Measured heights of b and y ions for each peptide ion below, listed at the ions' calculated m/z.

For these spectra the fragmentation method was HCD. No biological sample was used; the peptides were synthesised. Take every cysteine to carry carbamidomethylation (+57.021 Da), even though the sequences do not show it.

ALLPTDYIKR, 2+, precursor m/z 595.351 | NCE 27
(175.119, 3) [y1] (185.128, 42) [b2] (298.213, 12) [b3] (398.222, 1) [y6++]
(446.748, 100) [y7++] (503.290, 45) [y8++] (559.832, 2) [y9++] (579.361, 4) [y4]
(694.388, 3) [y5] (795.436, 5) [y6] (892.489, 82) [y7] (1005.573, 7) [y8]

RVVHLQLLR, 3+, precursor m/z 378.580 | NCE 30
(175.119, 27) [y1] (246.656, 44) [b4++] (256.177, 11) [b2] (288.203, 12) [y2]
(303.198, 7) [b5++] (321.719, 4) [y5++] (355.245, 73) [b3] (367.227, 17) [b6++]
(390.248, 7) [y6++] (401.287, 45) [y3] (423.769, 4) [b7++] (492.304, 100) [b4]
(529.346, 78) [y4] (605.388, 10) [b5] (642.430, 43) [y5] (733.447, 1) [b6]
(779.489, 4) [y6] (878.557, 2) [y7]

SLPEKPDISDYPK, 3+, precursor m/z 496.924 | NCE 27
(147.113, 3) [y1] (201.123, 18) [b2] (244.166, 6) [y2] (326.687, 2) [b6++]
(407.229, 7) [y3] (531.777, 11) [y9++] (596.298, 3) [y10++] (609.288, 5) [y5]
(644.825, 100) [y11++] (722.372, 3) [y6] (934.452, 23) [y8] (1062.547, 4) [y9]

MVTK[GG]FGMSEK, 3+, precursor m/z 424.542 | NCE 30
(147.113, 28) [y1] (231.116, 27) [b2] (276.155, 8) [y2] (332.164, 4) [b3]
(361.189, 3) [b5++] (363.187, 34) [y3] (470.731, 9) [y7++] (494.228, 16) [y4]
(521.255, 22) [y8++] (551.249, 69) [y5] (570.790, 4) [y9++] (698.318, 100) [y6]
(940.456, 11) [y7] (1041.503, 5) [y8]

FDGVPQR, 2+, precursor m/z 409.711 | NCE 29
(175.119, 21) [y1] (263.103, 25) [b2] (320.124, 36) [b3] (400.230, 100) [y3]
(556.320, 85) [y5] (671.347, 46) [y6]

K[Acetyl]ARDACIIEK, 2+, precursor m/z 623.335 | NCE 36
(147.113, 37) [y1] (242.150, 3) [b2] (276.155, 32) [y2] (292.661, 3) [b5++]
(372.677, 37) [b6++] (389.239, 13) [y3] (398.251, 3) [b3] (429.219, 5) [b7++]
(502.324, 1) [y4] (513.278, 8) [b4] (584.315, 16) [b5] (733.391, 1) [y6]
(744.346, 100) [b6] (857.430, 100) [b7] (970.514, 43) [b8] (1099.556, 29) [b9]

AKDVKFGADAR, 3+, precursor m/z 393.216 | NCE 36
(175.119, 14) [y1] (200.139, 5) [b2] (246.156, 100) [y2] (315.166, 6) [b3]
(361.183, 9) [y3] (382.706, 6) [y7++] (414.235, 3) [b4] (432.220, 6) [y4]
(489.242, 50) [y5] (489.754, 2) [y9++] (636.310, 69) [y6] (764.405, 16) [y7]
(863.473, 3) [y8] (978.500, 2) [y9]

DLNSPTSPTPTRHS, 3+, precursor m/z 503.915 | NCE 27
(106.050, 27) [y1] (229.118, 51) [b2] (243.109, 21) [y2] (299.159, 7) [y5++]
(343.161, 18) [b3] (398.209, 8) [y7++] (430.193, 10) [b4] (441.725, 10) [y8++]
(492.249, 17) [y9++] (540.775, 100) [y10++] (584.291, 58) [y11++] (597.310, 30) [y5]
(641.313, 93) [y12++] (702.847, 12) [b13++] (795.411, 26) [y7] (882.443, 10) [y8]
(983.490, 3) [y9]